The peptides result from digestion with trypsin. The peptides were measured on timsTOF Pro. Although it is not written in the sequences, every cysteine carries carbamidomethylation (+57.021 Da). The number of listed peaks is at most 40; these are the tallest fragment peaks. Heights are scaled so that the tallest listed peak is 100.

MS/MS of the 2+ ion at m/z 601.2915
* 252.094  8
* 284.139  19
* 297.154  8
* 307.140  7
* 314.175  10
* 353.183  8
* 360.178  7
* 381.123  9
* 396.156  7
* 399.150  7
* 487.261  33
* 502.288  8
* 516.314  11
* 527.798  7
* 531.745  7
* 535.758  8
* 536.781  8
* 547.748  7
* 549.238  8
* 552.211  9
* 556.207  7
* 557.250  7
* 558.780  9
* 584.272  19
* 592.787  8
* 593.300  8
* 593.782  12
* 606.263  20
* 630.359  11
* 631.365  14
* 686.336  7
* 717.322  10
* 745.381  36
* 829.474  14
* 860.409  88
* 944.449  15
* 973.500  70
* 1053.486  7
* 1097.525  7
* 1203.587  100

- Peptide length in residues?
  Residues: 10.

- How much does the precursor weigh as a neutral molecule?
  By the relation M = (m/z − 1.00728) × 2, M is 1200.568 Da.

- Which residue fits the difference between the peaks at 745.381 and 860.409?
  A difference of 115.028 is observed; it matches aspartate (D), residue mass 115.027.

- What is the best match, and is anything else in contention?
  #1 NNIDDNVIER (confident)

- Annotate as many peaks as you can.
  516.314 [y4], 535.758 [y9-17(2+)], 592.787 [precursor-17(2+)], 630.359 [y5], 745.381 [y6], 860.409 [y7], 973.500 [y8]

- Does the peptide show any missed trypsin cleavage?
  No.

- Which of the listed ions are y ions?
  y4, y5, y6, y7 and y8.

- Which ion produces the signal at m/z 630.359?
  The m/z 630.359 peak is y5, meaning the last 5 residues (NVIER), charge 1+.